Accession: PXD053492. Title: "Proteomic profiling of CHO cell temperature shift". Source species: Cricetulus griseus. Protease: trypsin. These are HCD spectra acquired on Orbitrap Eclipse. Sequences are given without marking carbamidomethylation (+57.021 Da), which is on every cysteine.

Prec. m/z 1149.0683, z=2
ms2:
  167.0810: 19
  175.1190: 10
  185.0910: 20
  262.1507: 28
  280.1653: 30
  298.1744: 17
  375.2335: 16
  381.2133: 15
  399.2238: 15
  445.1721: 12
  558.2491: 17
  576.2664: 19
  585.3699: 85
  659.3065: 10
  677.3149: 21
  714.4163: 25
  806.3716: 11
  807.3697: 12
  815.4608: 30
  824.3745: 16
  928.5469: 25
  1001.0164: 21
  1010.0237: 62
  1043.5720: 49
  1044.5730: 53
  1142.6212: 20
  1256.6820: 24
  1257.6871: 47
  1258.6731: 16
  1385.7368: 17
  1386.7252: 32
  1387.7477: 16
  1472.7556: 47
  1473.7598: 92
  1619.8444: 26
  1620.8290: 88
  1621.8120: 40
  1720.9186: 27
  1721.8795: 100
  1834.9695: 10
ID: YDPSLTFSEN(deam)VDLTEPIISR, tentative, 50%; YDPSLTFSENVDLTEPIISR selected as M+1, doubtful, 20%
Assigned peaks for the first candidate: 167.08 (internal PS-H2O), 175.12 (y(1)), 185.09 (internal PS), 262.15 (y(2)), 280.17 (internal PSL-H2O), 298.17 (internal PSL), 375.23 (y(3)), 399.22 (internal PSLT), 445.17 (b(4)-H2O), 558.25 (b(5)-H2O), 576.27 (b(5)), 585.37 (y(5)), 659.31 (b(6)-H2O), 677.31 (b(6)), 714.42 (y(6)), 806.37 (b(7)-H2O), 815.46 (y(7)), 824.37 (b(7)), 928.55 (y(8)), 1001.02 (y(18)-H2O^2), 1010.02 (y(18)^2), 1043.57 (y(9)), 1044.57 (y(9) isotope), 1142.62 (y(10)), 1257.69 (y(11)), 1386.73 (y(12)), 1473.76 (y(13)), 1620.83 (y(14)), 1721.88 (y(15)), 1834.97 (y(16))